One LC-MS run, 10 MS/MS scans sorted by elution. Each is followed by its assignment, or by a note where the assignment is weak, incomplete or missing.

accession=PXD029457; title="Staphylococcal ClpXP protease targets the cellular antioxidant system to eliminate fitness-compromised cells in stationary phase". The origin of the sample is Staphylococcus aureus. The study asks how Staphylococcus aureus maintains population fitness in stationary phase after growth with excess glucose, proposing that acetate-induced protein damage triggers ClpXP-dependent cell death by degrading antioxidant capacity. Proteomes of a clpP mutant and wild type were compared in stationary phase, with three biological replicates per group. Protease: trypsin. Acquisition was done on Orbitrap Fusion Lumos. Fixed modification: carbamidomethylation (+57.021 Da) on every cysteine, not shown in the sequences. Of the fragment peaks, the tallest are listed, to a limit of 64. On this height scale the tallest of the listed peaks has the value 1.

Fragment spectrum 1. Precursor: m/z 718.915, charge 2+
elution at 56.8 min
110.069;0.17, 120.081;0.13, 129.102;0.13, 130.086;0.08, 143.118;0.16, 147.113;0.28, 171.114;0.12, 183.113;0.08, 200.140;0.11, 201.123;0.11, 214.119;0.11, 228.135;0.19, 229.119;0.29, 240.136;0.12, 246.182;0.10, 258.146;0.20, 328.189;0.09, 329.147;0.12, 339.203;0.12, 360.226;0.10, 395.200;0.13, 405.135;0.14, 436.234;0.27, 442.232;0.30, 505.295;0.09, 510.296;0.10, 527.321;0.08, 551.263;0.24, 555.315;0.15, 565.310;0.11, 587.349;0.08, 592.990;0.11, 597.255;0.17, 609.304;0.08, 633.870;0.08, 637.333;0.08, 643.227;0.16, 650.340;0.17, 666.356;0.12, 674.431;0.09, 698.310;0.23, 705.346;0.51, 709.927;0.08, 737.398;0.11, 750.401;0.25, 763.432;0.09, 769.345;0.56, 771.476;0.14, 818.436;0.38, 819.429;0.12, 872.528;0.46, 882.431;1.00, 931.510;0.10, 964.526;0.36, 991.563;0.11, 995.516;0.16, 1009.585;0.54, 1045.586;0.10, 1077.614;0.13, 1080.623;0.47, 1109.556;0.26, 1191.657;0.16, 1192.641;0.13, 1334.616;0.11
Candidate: GISVAHTALNLNVK, 0.99
Mods: none
Calculated monoisotopic mass: 1435.8147 Da
Fragment matches:
  1009.585 y9
  1080.623 y10
  872.528 y8
  964.526 b10
  147.113 y1
  258.146 b3
  143.118 a2
  1191.657 b12
  771.476 y7
  129.102 y1-H2O
  1077.614 b11
  666.356 b7
  240.136 b3-H2O
  171.114 b2
  339.203 b4-H2O
  565.310 b6
  737.398 b8
  991.563 y9-H2O
  246.182 y2
  360.226 y3
  505.295 y9^2+
  587.349 y5
  130.086 y1-NH3
  633.870 y12^2+

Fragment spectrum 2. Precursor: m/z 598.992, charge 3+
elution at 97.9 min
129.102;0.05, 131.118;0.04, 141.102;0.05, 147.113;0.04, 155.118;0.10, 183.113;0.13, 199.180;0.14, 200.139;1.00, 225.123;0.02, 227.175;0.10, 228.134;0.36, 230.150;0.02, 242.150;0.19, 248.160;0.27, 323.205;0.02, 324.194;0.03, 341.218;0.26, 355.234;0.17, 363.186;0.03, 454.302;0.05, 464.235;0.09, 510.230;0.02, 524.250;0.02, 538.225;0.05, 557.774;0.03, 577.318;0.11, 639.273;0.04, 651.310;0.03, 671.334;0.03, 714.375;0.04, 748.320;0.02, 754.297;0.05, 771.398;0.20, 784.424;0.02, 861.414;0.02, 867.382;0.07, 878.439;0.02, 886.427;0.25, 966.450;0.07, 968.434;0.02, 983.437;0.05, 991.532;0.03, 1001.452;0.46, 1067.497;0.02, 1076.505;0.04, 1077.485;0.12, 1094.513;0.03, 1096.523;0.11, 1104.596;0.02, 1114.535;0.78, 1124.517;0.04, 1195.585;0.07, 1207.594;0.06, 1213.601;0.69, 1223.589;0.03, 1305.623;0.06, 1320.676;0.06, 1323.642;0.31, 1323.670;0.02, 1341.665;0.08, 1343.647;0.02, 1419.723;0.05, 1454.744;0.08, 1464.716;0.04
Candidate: NILLQVLDDGHLTDTK, 0.99
Mods: none
Calculated monoisotopic mass: 1793.9523 Da
Fragment matches:
  200.139 a2
  1114.535 y10
  1213.601 y11
  1001.452 y9
  228.134 b2
  1323.642 y12-H2O
  248.160 y2
  341.218 b3
  886.427 y8
  771.398 y7
  242.150 int. LQ
  355.234 int. LLQ
  199.180 int. IL-CO
  1096.523 y10-H2O
  577.318 y5
  227.175 int. IL
  464.235 y4
  1454.744 y13
  1341.665 y12
  1195.585 y11-H2O
  454.302 b4
  129.102 y1-H2O
  983.437 y9-H2O
  147.113 y1
  714.375 y6
  557.774 y10^2+
  363.186 y3
  324.194 b3-NH3
  671.334 y12^2+
  323.205 b3-H2O
  230.150 y2-H2O
  784.424 y14^2+

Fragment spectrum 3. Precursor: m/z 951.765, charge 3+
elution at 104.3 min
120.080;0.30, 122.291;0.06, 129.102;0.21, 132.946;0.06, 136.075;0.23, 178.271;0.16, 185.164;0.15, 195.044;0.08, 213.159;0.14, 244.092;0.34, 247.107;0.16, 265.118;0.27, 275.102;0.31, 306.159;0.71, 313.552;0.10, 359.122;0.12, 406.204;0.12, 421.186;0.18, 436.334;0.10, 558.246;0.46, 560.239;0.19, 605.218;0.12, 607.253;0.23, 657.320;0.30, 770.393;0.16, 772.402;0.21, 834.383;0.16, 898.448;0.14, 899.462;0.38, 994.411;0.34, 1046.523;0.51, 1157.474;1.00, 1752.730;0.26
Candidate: VILSQSGYTGEDGFEIYCNIDDTEK, 0.60 / other, 0.40
Fragment matches:
  1157.474 y9
  994.411 y8
  120.080 imm(F)
  136.075 imm(Y)
  607.253 y5
  129.102 y1-H2O
  834.383 y7
  185.164 a2
  213.159 b2

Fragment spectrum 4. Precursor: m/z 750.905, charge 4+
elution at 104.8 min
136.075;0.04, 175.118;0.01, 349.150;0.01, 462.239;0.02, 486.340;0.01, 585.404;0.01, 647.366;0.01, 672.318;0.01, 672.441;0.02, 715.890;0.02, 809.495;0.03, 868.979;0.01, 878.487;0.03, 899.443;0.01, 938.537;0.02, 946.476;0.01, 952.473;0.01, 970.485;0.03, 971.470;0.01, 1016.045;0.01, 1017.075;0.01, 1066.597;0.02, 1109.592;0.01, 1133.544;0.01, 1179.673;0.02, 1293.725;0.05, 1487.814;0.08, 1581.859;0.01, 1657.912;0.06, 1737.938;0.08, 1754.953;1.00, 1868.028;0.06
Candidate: LSN[Deamidated]NIEINAYIPGIGHNLQEHSVVLVR, 0.45 / LSNN[Deamidated]IEINAYIPGIGHNLQEHSVVLVR, 0.45
Localization is not certain.
Fragment matches for the first candidate:
  1754.953 y16
  1737.938 y16-NH3
  1487.814 y13
  1868.028 y17
  1657.912 y15
  1293.725 y11
  136.075 imm(Y)
  809.495 y7
  970.485 b9
  1066.597 y9
  715.890 y12^2+
  672.441 y6
  1179.673 y10
  938.537 y8
  175.118 y1
  1133.544 b10
  349.150 int. NAY
  1016.045 y18^2+
  868.979 y16-H2O^2+
  486.340 y4
  585.404 y5
  899.443 b8
  672.318 b6
  647.366 y11^2+
  952.473 b9-H2O

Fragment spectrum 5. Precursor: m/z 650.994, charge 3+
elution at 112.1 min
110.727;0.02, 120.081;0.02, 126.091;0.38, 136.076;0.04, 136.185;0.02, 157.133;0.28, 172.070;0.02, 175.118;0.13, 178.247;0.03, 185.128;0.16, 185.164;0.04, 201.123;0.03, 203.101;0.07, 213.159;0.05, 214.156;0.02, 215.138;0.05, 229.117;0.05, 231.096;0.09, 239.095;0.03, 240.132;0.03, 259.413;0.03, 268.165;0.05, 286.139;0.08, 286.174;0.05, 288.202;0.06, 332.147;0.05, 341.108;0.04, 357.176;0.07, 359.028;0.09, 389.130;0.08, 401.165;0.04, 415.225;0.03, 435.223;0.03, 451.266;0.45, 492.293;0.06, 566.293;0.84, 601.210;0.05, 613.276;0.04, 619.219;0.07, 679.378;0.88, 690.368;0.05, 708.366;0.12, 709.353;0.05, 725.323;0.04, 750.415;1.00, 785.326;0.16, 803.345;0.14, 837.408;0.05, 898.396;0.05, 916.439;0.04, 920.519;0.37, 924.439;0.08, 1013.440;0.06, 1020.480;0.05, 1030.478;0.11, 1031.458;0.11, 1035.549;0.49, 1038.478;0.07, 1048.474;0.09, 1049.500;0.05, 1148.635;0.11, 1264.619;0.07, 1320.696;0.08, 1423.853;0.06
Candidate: ALTETDGDIDK[Acetyl]AIDYLR, 0.90
Mods: acetylation on K11
Calculated monoisotopic mass: 1949.9582 Da
Fragment matches:
  750.415 y6
  679.378 y5
  566.293 y4
  1035.549 y8
  451.266 y3
  126.091 imm(K(ac)-NH3)
  920.519 y7
  157.133 a2
  785.326 b8-H2O
  185.128 b2
  803.345 b8
  175.118 y1
  1031.458 b10
  1148.635 y9
  231.096 int. TE
  1320.696 y11
  286.139 int. DK[Acetyl]
  389.130 int. TDGD
  357.176 int. DK[Acetyl]A
  203.101 int. TE-CO
  1013.440 b10-H2O
  288.202 y2
  709.353 y12-H2O^2+
  286.174 b3
  268.165 b3-H2O
  215.138 int. LT
  332.147 int. TET
  229.117 int. DI
  916.439 b9
  136.076 imm(Y)
  613.276 b6-H2O
  401.165 int. DGDI
  415.225 b4
  201.123 int. DI-CO

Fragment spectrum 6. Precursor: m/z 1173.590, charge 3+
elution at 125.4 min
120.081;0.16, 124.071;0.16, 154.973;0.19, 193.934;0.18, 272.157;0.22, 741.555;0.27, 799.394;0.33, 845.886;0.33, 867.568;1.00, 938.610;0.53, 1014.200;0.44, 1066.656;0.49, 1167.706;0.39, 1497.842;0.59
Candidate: EQIEDAIQGADMVFVTSGMGGGTGTGAAPVVAK[Acetyl]IAK, 0.25 / EQIEDAIQGADMVFVTSGMGGGTGTGAAPVVAKIAK[Acetyl], 0.15 / other, 0.60
Localization is not certain.
Fragment matches for the first candidate:
  867.568 y8
  938.610 y9
  1066.656 y11
  1167.706 y12
  799.394 b7
  120.081 imm(F)

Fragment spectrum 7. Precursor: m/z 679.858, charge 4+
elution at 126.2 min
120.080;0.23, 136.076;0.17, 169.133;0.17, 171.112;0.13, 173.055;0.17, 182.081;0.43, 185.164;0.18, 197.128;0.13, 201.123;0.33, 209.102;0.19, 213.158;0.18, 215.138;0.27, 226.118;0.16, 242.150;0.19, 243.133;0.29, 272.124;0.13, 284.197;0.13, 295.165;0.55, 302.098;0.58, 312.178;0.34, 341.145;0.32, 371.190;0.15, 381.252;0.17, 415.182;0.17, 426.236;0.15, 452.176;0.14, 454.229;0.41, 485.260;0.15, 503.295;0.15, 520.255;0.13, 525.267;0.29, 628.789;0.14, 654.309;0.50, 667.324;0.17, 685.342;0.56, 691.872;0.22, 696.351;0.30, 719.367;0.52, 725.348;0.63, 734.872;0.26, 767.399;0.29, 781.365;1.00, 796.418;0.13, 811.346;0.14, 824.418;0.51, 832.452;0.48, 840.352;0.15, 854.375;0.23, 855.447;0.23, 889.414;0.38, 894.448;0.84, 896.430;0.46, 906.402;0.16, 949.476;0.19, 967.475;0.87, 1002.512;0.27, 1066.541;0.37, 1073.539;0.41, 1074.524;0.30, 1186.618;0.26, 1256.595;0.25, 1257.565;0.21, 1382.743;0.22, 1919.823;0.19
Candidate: AHPDVFNILLQVLDDGHLTDTK[Acetyl]GR, 0.85 / other, 0.15
Mods: acetylation on K22
Calculated monoisotopic mass: 2715.3980 Da
Fragment matches:
  781.365 b7
  894.448 b8
  685.342 y12^2+
  719.367 y6
  832.452 y7
  734.872 y13^2+
  1256.595 y11
  120.080 imm(F)
  855.447 y15^2+
  209.102 b2
  667.324 b6
  503.295 y4
  485.260 y8^2+
  628.789 y11^2+
  520.255 b5

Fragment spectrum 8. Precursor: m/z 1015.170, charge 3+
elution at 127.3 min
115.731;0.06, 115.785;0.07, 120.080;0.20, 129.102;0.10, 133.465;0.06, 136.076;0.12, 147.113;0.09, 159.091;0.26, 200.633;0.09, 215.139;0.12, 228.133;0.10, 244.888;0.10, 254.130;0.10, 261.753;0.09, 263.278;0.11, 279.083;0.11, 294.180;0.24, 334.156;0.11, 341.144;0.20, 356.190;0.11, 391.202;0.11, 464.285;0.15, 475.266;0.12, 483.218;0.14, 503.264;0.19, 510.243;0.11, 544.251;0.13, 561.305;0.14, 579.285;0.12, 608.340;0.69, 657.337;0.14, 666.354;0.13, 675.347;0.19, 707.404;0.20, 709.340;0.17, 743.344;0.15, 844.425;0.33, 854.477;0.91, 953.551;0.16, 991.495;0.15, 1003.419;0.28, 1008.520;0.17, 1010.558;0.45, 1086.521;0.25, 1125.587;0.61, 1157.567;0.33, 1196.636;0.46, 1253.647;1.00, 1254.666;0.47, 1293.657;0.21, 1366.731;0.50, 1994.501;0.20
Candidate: FAAGGVATPQDAALM[Oxidation]MELGADGVFVGSGIFK, 0.85 / FAAGGVATPQDAALMM[Oxidation]ELGADGVFVGSGIFK, 0.10
Localization is not certain.
Mods: oxidation on M15
Calculated monoisotopic mass: 3042.4831 Da
Fragment matches for the first candidate:
  1253.647 y13
  854.477 y8
  608.340 y6
  1125.587 y11
  1366.731 y14
  1196.636 y12
  1010.558 y10
  1157.567 b13
  1086.521 b12
  294.180 y2
  707.404 y7
  341.144 int. PQD
  120.080 imm(F)
  675.347 b8
  503.264 b6
  953.551 y9
  464.285 y4
  483.218 int. PQDAA
  657.337 b8-H2O
  475.266 a6
  279.083 int. M[Oxidation]M
  228.133 int. GVA
  129.102 y1-H2O
  147.113 y1

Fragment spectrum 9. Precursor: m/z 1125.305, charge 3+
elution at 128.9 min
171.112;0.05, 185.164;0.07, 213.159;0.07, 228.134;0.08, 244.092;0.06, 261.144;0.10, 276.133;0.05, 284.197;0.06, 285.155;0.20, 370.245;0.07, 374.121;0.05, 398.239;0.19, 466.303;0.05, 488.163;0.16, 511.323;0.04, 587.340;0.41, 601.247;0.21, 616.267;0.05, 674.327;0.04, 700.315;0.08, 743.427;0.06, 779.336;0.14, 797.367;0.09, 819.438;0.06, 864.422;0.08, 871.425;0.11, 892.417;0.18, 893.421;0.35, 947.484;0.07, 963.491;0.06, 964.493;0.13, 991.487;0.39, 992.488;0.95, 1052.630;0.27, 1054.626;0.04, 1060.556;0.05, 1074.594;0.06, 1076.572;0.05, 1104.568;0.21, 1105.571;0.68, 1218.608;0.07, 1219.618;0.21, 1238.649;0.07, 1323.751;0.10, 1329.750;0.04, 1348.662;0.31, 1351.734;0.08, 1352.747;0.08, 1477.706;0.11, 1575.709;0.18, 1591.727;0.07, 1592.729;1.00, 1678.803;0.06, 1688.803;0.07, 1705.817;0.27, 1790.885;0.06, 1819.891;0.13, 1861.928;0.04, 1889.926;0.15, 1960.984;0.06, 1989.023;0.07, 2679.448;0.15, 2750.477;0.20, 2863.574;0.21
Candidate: not identified

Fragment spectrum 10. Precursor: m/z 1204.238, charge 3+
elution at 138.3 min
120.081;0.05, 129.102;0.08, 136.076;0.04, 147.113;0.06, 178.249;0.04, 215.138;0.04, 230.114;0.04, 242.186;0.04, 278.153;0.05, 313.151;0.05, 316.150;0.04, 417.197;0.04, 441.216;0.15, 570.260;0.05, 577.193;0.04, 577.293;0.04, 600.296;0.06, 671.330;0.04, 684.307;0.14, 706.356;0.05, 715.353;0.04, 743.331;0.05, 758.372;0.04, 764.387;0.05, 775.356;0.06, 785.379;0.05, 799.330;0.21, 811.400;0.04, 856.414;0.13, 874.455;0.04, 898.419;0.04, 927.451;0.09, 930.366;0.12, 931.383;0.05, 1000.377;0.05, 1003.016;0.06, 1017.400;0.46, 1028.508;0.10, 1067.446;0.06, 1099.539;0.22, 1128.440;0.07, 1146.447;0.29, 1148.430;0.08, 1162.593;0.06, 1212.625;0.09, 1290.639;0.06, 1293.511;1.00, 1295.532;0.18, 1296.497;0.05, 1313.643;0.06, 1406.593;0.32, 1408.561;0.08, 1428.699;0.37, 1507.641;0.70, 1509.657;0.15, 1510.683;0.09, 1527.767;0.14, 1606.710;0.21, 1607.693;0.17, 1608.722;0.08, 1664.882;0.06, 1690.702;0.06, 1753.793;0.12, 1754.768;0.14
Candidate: IKNEN[Deamidated]ANAATALTDVTTQFVTIFESMDNEYMK, 0.50 / IKN[Deamidated]ENANAATALTDVTTQFVTIFESMDNEYMK, 0.45
Localization is not certain.
Fragment matches for the first candidate:
  1293.511 y10
  1507.641 y12
  1017.400 y8
  1428.699 b14
  1406.593 y11
  1146.447 y9
  1099.539 b11
  799.330 y6
  1606.710 y13
  441.216 y3
  684.307 y5
  1527.767 b15
  856.414 b8
  930.366 y7
  1753.793 y14
  1028.508 b10
  927.451 b9
  1212.625 b12
  129.102 y1-H2O
  1128.440 y9-H2O
  147.113 y1
  600.296 b5
  570.260 y4
  278.153 y2
  764.387 b15^2+
  1000.377 y8-NH3
  785.379 b7
  120.081 imm(F)
  230.114 int. TQ
  136.076 imm(Y)
  215.138 int. LT
  316.150 int. TDV
  671.330 b6
  417.197 int. TDVT
  242.186 b2